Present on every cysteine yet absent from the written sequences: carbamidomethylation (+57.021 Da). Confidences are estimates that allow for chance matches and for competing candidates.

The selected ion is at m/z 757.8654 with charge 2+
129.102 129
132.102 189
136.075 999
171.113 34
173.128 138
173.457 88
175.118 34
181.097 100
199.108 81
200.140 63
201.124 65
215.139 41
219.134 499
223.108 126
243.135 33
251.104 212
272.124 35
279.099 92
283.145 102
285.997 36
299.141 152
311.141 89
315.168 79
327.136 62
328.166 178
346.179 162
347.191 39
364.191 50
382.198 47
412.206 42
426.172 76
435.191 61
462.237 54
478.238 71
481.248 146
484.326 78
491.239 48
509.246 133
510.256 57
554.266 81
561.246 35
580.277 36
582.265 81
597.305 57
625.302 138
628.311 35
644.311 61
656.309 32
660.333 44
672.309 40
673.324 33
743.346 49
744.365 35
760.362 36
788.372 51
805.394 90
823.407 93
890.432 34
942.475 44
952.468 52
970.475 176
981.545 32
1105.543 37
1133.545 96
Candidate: AKDYFPTFYYSL 0.99
Theoretical neutral mass: 1513.7129 Da | Cleavages seen: 9 of 11 | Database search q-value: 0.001 | Source protein: 2-hydroxyglutaryl-CoA dehydratase D-component (hgdB, D5RC19) | Position in protein: 65-76 | Species: Fusobacterium nucleatum | Cleavage: one end was not made by the enzyme | Stretches of unproven order: A1-K2, P6-T7
Interpreted peaks: 132.102 is y1, 136.075 is immonium Y, 171.113 is int(PT-CO), 181.097 is int(PT-H2O), 199.108 is int(PT), 200.140 is b2, 201.124 is y2-H2O, 219.134 is y2, 223.108 is int(YS-CO), 251.104 is int(YS), 279.099 is int(DY), 283.145 is int(YF-CO), 299.141 is int(YY-CO), 311.141 is int(YF), 315.168 is b3, 327.136 is int(YY), 328.166 is int(FPT-H2O), 346.179 is int(FPT), 364.191 is y3-H2O, 382.198 is y3, 412.206 is b7 2+, 426.172 is int(DYF), 478.238 is b4, 509.246 is int(YFPT), 554.266 is int(KDYF), 597.305 is a5, 625.302 is b5, 672.309 is int(PTFYY), 805.394 is b7-H2O, 823.407 is b7, 890.432 is y7, 942.475 is a8, 952.468 is b8-H2O, 970.475 is b8, 1105.543 is a9, 1133.545 is b9

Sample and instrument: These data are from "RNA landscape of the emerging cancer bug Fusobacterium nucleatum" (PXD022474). The specimen is from Fusobacterium nucleatum subsp. nucleatum ATCC 23726. Recorded for this sample: strain: ATCC 23726. Digestion: trypsin. Instrument: Orbitrap Fusion (fragmentation by HCD).